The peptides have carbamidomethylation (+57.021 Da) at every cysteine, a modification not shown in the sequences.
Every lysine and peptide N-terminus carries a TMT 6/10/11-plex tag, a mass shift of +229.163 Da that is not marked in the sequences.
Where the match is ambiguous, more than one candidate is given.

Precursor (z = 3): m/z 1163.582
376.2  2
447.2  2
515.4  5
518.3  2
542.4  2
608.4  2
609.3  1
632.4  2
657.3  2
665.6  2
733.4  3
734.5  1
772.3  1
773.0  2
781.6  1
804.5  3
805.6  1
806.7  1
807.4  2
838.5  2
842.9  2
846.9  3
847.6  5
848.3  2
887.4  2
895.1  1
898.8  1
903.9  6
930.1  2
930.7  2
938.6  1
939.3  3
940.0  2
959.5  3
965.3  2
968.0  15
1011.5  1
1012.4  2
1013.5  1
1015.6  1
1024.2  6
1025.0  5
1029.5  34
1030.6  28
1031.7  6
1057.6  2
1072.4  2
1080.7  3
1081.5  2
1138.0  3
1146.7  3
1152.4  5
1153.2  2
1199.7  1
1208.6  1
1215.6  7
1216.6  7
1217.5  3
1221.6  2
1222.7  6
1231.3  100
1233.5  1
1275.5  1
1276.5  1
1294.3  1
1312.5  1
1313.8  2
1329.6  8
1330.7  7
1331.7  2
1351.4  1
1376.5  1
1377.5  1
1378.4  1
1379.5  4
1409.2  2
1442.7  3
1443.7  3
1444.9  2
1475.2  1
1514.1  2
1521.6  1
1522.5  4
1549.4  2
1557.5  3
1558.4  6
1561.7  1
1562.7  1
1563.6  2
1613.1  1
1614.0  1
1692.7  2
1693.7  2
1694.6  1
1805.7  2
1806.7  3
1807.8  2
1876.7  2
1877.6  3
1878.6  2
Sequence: QAIDDDCNNTGQMLAGLLNWPQATNAAK, confident
Modified residues: only the fixed ones | Formula: C142[13C]8H240N40[15N]2O49S2 | Bonds covered: 9 of 27 | Species: Saccharomyces cerevisiae | Observed mass: 3487.724 Da | Order not shown by the fragments: Q1-D4, D5-L17, P21-Q22, N25-A27
Ion assignments:
y_1	376.2
y_4	632.4
y_5	733.4
y_6	804.5
y_8	1029.5
y_8++	515.4
y_9	1215.6
y_10	1329.6
y_11	1442.7
b_4	657.3
b_17++	1024.2
b_18++	1080.7
y_5 M+1	734.5
y_6 M+1	805.6
y_8 M+1	1030.6
y_10 M+1	1330.7
y_11 M+1	1443.7

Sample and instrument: Organism(s): Saccharomyces cerevisiae. Experimental condition: run type: fraction series; method: TMT 2-plex, multinotch SPS-MS3, Orbitrap Fusion; fraction: super-fraction 10. Expect fragment mass errors of up to 0.5 m/z.